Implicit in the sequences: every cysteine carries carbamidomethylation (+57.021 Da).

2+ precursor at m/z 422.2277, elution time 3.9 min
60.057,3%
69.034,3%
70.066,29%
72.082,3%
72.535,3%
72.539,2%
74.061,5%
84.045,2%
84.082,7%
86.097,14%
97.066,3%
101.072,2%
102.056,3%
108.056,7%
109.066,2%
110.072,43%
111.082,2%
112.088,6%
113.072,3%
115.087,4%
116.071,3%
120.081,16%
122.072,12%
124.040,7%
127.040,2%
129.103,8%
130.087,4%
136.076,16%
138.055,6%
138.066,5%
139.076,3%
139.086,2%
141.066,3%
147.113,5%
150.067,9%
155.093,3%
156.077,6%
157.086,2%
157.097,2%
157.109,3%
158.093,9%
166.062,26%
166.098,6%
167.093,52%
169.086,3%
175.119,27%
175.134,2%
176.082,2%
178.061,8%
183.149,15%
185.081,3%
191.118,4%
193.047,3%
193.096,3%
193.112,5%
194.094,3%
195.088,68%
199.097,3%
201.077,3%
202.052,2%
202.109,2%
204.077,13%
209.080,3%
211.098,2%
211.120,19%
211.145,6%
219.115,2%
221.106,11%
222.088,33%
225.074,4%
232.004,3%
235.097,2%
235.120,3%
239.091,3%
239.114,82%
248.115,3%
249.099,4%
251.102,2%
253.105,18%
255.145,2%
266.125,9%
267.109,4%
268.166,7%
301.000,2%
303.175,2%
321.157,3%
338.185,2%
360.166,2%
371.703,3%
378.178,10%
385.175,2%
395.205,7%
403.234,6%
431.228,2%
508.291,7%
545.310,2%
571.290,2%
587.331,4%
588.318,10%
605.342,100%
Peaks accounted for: y5 at 605.342, b2 at 239.114, immonium H at 110.072, immonium P at 70.066, y1 at 175.119, a2 at 211.120, immonium Y at 136.076, int PI-28 at 183.149, immonium L/I at 86.097, b2-18 at 221.106, y3-17 at 378.178, y5-17 at 588.318, y1-17 at 158.093, int PIG at 268.166, y3 at 395.205, y4 at 508.291, int PI at 211.145, immonium R-17 at 112.088, a1 at 74.061, y2-17 at 321.157, y6^2 at 371.703, y1-18 at 157.109, int HP at 235.120, y5^2 at 303.175, int PIGY at 431.228, y2 at 338.185
Top candidate: THPIGYR
Confidence in the match: 0.99
Other possibilities: none found
Modified residues: none; Formula: C38H58N12O10; Mass error: +1.1 ppm; Explained intensity: 48%; Backbone bonds with an ion: 6 of 6; Protein match: Small ribosomal subunit protein uS3 (rpsC, A0A0K2G9M2); Location: 5-11; Measured neutral mass: 842.441 Da

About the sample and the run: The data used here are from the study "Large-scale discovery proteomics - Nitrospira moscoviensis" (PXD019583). Sampled organism(s): Nitrospira moscoviensis. Recorded for this sample: strain: M-1; genome: NZ_CP011801.1; material: cells; medium: NOB mineral salts medium with nitrite; setting: membrane bioreactor, steady state; extract: membrane protein fraction (DDM solubilised). Enzyme used for proteolysis: trypsin. Instrument for these spectra: Q Exactive.